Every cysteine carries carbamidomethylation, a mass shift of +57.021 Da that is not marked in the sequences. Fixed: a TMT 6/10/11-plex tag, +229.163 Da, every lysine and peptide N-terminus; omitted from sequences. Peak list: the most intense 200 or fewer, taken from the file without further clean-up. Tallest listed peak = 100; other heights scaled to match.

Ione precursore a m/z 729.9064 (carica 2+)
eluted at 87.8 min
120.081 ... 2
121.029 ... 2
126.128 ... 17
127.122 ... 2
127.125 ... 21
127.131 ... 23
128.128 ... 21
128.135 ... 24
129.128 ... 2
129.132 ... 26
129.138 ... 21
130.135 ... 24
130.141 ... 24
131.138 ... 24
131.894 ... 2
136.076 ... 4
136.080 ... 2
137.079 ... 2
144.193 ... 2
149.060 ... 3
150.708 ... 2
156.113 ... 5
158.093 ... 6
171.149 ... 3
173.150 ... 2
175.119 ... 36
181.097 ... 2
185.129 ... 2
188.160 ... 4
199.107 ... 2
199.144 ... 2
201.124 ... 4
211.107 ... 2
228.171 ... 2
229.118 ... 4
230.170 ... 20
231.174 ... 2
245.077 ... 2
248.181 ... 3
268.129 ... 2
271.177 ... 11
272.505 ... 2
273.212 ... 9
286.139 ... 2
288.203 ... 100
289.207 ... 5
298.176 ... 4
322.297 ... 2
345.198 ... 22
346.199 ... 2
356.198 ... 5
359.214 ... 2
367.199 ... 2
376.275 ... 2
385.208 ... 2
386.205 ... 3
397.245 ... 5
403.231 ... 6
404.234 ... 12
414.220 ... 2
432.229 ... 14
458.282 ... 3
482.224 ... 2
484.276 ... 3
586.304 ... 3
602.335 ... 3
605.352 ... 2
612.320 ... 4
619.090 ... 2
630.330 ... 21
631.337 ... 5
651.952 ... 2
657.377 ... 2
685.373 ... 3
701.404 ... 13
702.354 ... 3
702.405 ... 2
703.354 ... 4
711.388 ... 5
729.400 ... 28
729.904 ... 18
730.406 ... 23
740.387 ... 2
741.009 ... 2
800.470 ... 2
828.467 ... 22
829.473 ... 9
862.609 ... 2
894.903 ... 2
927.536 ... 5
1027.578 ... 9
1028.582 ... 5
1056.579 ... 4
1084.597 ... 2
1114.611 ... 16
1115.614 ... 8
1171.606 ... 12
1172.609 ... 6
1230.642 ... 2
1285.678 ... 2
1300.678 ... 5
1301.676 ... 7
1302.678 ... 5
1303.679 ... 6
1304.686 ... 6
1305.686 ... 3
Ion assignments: 175.119 y1 +R, 288.203 y2 +L, 403.231 y3 +D, 1027.578 y9, 1114.611 y10 +S, 345.198 b1 +D, 432.229 b2 +S, 630.330 b4 +PT, 828.467 b6 +VV, 927.536 b7 +V, 1056.579 b8 +E, 1171.606 b9 +D, 158.093 y1-NH3, 271.177 y2-NH3, 386.205 y3-NH3, 414.220 b2-H2O, 612.320 b4-H2O, 711.388 b5-H2O, 404.234 a2, 602.335 a4, 800.470 a6, 1028.582 a8, 729.904 precursor^2, 171.149 internal VV-CO, 181.097 internal PT-H2O, 199.107 internal PT, 199.144 internal VV, 201.124 internal TV, 211.107 internal VE-H2O, 229.118 internal VE, 245.077 internal ED, 268.129 internal SPT-H2O, 286.139 internal SPT, 298.176 internal PTV, 385.208 internal SPTV, 397.245 internal PTVV, 230.170 cleaved tag, 126.128 reporter ion, 127.122 reporter ion, 127.125 reporter ion, 127.131 reporter ion, 128.128 reporter ion, 128.135 reporter ion, 129.128 reporter ion, 129.132 reporter ion, 129.138 reporter ion, 130.135 reporter ion, 130.141 reporter ion, 131.138 reporter ion, 231.174 cleaved tag M+1, 289.207 y2 M+1, 346.199 b1 M+1, 631.337 b4 M+1, 730.406 precursor^2 M+1, 829.473 b6 M+1, 1115.614 y10 M+1, 1172.609 b9 M+1
Candidates, best first:
1. DSPTVVVEDLR (prob. 99%)
Molecular formula: C60[13C]4H108N15[15N]O22
Calculated mass: 1457.7929 Da
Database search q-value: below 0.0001
Source protein: Arf-GAP with coiled-coil, ANK repeat and PH domain-containing protein 2 (Acap2, Q6ZQK5)
Position in protein: 304-314
Neutral mass: 1457.798 Da

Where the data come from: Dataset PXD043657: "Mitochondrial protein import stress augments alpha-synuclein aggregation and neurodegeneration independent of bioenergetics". Taxonomy: Mus musculus. Recorded for this sample: material: spinal cord, Triton X-100 insoluble fraction; extract: 0.5% Triton X-100 insoluble fraction. The protease here was trypsin. The instrument in this experiment was Orbitrap Fusion Lumos.